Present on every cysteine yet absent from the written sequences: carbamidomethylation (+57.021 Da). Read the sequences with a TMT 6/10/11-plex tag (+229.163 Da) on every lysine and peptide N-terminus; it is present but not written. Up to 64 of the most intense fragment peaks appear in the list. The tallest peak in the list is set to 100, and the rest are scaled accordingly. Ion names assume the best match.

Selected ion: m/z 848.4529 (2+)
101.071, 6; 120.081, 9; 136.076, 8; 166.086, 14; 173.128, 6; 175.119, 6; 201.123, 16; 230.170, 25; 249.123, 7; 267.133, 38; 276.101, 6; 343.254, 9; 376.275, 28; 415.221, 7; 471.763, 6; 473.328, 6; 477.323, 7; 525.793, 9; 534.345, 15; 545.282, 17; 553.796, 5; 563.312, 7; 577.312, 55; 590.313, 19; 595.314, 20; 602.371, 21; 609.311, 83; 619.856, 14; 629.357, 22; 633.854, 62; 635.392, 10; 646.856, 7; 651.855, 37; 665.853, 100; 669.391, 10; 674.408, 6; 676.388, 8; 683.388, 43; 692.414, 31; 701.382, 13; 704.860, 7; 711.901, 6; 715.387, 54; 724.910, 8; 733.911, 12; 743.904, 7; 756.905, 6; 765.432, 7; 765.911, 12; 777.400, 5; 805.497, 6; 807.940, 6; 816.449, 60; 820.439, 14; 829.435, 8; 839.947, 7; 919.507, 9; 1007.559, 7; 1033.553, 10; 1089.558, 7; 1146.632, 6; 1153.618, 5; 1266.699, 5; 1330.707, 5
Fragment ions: y1 +F at 166.086, y2 +T at 267.133, b3 +RQD at 629.357, b5 +AE at 829.435, b6 2+ +L at 471.763, b7 +M(ox) at 1089.558, b7 2+ at 545.282, b8 2+ +Q at 609.311, b9 +L at 1330.707, b9 2+ at 665.853, b10 2+ +V at 715.387, b11 2+ +T at 765.911, y2-H2O at 249.123, y5-NH3 at 590.313, b8-CH4SO at 1153.618, b9-CH4SO at 1266.699, b11-H2O 2+ at 756.905, parent-CH4SO 2+ at 816.449, Q immonium at 101.071, F immonium at 120.081, tag ion at 230.170
Assignment: RQDAELM(ox)QLVTF
ID confidence: 99%
Elemental formula: C71[13C]4H123N18[15N]O23S | Error: +2.8 ppm | Bond coverage: 8 of 11 | From protein: Chemotaxis protein CheW (DQK91_06720, A0A6P1ZIQ1) | Position in protein: 8-19 | Taxon: Oceanidesulfovibrio marinus | Specificity: one end was not made by the enzyme | Order taken from the database: R1-D3, A4-E5

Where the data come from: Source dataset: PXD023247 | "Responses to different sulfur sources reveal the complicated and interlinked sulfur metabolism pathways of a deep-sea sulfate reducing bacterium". The sample under study is from Oceanidesulfovibrio marinus. Sample conditions: run type: fraction series; strain: CS1; material: cells. Peptides were generated by digestion with trypsin. Fragmentation by HCD; spectra measured on Q Exactive Plus.